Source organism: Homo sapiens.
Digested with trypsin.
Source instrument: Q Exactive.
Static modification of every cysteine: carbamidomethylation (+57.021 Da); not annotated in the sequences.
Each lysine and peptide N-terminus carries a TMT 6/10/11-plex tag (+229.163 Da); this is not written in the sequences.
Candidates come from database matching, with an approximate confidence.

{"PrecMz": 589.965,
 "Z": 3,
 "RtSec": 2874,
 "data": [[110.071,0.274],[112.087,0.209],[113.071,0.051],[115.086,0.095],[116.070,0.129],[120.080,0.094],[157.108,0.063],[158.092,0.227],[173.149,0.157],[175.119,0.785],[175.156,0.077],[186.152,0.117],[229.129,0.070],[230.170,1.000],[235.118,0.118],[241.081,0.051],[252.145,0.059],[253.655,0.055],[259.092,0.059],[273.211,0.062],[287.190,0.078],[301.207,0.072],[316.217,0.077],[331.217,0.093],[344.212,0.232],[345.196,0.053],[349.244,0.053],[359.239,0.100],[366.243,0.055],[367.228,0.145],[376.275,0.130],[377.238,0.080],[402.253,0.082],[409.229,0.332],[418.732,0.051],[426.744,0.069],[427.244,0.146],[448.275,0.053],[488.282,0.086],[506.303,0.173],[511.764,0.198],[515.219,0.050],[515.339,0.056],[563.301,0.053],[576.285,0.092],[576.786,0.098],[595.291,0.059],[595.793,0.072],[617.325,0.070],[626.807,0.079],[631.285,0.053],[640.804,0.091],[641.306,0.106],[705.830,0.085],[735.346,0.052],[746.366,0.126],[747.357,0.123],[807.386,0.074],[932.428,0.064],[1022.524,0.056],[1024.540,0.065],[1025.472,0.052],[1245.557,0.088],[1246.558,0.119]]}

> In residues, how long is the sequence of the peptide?
13 residues.

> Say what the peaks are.
175.12 -> y1, 359.24 -> y3, 488.28 -> y4, 617.33 -> y5, 746.37 -> y6, 932.43 -> y8, 1245.56 -> y11, 367.23 -> b1, 418.73 -> b5^2, 1022.52 -> b7, 511.76 -> b7^2, 576.29 -> b8^2, 640.80 -> b9^2, 157.11 -> y1-H2O, 158.09 -> y1-NH3, 229.13 -> y2-NH3, 506.30 -> b2-NH3, 253.66 -> b2-NH3^2, 110.07 -> Imm-H, 112.09 -> Imm-R-NH3, 230.17 -> tag ion, 576.79 -> b8^2 13C, 641.31 -> b9^2 13C, 1246.56 -> y11 13C

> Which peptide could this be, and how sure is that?
- HRPSEADEEELAR (99%)

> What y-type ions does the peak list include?
y1, y3, y4, y5, y6, y8 and y11.